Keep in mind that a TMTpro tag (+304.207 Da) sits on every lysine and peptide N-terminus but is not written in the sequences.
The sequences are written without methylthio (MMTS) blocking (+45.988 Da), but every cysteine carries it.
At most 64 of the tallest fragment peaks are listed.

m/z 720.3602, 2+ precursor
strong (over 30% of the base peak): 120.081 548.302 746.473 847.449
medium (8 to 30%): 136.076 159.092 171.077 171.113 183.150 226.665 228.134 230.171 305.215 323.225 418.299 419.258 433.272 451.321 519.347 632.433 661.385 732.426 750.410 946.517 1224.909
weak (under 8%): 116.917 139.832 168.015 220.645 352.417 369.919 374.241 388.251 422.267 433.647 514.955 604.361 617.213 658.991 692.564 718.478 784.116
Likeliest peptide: QDLADVVQVC
Estimated confidence: 99%
PTMs: only the fixed ones
Calculated monoisotopic mass: 1438.7121 Da
Share of listed intensity explained: 38%
Bonds covered: 7 of 9
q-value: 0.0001
Protein match: Cytoplasmic dynein 1 heavy chain 1 (DYNC1H1, Q14204)
Residues: 4429-4438
Protein's organism: Homo sapiens
Precursor neutral mass: 1438.706 Da
Specificity: one end was not made by the enzyme
Assigned peaks: y1 at 168.015, intact tag at 305.215, b1 at 433.272, b2 at 548.302, b3 at 661.385, b4 at 732.426, b5 at 847.449, b6 at 946.517

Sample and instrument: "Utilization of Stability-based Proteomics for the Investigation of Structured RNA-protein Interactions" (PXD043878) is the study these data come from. Material from Homo sapiens was analysed. Enzyme: trypsin. Instrument: Orbitrap Exploris 480; fragmentation: HCD.